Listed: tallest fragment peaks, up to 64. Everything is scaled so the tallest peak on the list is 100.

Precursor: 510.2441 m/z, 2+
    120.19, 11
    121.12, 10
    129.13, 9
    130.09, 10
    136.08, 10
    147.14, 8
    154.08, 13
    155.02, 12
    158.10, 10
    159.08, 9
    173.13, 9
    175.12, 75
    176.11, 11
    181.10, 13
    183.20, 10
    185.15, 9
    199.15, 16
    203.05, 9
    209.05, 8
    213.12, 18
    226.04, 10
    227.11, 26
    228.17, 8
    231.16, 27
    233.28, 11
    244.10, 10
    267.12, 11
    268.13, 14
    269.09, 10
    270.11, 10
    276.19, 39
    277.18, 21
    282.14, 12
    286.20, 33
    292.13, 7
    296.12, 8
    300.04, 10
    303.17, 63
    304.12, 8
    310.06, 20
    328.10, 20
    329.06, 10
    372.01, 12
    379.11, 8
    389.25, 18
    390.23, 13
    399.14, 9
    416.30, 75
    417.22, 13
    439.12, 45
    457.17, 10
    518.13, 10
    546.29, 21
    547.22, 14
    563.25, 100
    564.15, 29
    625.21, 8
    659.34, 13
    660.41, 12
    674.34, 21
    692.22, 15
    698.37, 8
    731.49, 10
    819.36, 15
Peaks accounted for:
175.12,y1
303.17,y2
416.30,y3
563.25,y4
282.14,y4^2
227.11,b2
328.10,b3
457.17,b4
158.10,y1-NH3
286.20,y2-NH3
546.29,y4-NH3
674.34,y5-H2O
209.05,b2-H2O
310.06,b3-H2O
439.12,b4-H2O
199.15,a2
300.04,a3
120.19,immonium F
417.22,y3 M+1
564.15,y4 M+1
ID: (-17.03)-QDTEFIQR
P(correct): 0.50
Could also be: (-17.03)-QDTEFLQR, probability 0.50

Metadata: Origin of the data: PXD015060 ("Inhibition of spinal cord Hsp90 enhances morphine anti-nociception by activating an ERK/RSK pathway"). Organism: Mus musculus. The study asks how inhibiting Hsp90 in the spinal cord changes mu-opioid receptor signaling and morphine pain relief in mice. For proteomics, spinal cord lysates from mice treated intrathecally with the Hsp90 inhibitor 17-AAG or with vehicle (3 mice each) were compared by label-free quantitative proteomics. Recorded for this sample: material: spinal cord lysate; extract: SDS-PAGE gel slice, in-gel trypsin digest. Which instrument? Orbitrap Fusion Lumos. Low-resolution MS/MS; allow 0.5 m/z on fragment masses.